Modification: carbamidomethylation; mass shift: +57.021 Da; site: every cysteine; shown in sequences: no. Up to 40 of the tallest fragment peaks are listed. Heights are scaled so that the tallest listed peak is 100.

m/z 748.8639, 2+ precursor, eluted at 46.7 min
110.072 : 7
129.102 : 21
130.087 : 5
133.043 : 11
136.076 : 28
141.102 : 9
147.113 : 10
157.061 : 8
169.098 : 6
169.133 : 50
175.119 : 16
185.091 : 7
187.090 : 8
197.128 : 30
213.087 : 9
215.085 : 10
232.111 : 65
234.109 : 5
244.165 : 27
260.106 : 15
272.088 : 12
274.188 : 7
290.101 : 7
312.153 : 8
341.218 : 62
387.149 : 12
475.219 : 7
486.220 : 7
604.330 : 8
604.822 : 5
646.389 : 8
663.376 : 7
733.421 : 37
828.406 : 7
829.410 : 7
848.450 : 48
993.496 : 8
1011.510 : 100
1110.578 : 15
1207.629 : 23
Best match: SSDPVYDSTTAVVR
Confidence: almost certain
PTMs: none
Chemical formula: C63H101N17O25
Precursor error: -1.5 ppm
Order not shown by the fragments: S1-D3, T9-V12
Annotated peaks:
136.076	immonium Y
157.061	b2-H2O
169.133	internal PV-CO
175.119	y1
185.091	internal DP-CO
197.128	internal PV
213.087	internal DP
272.088	b3-H2O
274.188	y2
290.101	b3
312.153	internal DPV
387.149	b4
475.219	internal DPVY
486.220	b5
646.389	y6
733.421	y7
848.450	y8
993.496	y9-H2O
1011.510	y9
1110.578	y10
1207.629	y11

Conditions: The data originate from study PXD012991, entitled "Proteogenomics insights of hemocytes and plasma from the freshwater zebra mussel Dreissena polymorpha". Sample species: Dreissena polymorpha. The digesting enzyme was trypsin. Run on Q Exactive.